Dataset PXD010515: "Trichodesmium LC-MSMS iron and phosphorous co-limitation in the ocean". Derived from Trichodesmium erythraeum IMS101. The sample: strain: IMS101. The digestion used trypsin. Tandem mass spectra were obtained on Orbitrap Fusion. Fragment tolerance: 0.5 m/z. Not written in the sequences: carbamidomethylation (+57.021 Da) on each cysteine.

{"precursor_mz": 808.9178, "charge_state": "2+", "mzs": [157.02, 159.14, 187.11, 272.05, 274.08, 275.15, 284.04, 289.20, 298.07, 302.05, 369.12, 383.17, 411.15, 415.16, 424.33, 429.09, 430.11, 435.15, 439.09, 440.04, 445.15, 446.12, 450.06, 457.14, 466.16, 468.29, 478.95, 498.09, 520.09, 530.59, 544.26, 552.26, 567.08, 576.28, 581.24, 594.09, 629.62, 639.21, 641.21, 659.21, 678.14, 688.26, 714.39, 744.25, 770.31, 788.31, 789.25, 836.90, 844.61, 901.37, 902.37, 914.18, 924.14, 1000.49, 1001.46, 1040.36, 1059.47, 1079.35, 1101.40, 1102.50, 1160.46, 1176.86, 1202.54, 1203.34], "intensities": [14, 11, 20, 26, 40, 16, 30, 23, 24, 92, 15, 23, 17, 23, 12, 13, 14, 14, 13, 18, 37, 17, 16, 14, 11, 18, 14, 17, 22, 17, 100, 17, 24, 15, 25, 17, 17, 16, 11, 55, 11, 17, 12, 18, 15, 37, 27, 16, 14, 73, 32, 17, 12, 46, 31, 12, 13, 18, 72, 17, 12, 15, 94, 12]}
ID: DWLTTVLEDVGVNR (99%)
Calculated monoisotopic mass: 1615.8206 Da | Intensity explained: 57% | Bond coverage: 10 of 13 | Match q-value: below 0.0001 | Protein match: Histidine-specific methyltransferase SAM-dependent domain-containing protein (Tery_0701, Q118D9) | Order taken from the database: D1-W2, G11-V12, N13-R14
Identified fragments: 157.02 (y1-H2O); 159.14 (immonium W); 272.05 (y2-NH3); 274.08 (a2); 284.04 (b2-H2O); 289.20 (y2); 302.05 (b2); 415.16 (b3); 445.15 (y4); 498.09 (b4-H2O); 544.26 (y5); 659.21 (y6); 688.26 (a6); 770.31 (y7-H2O); 788.31 (y7); 901.37 (y8); 902.37 (y8 M+1); 1000.49 (y9); 1001.46 (y9 M+1); 1101.40 (y10); 1102.50 (y10 M+1); 1202.54 (y11)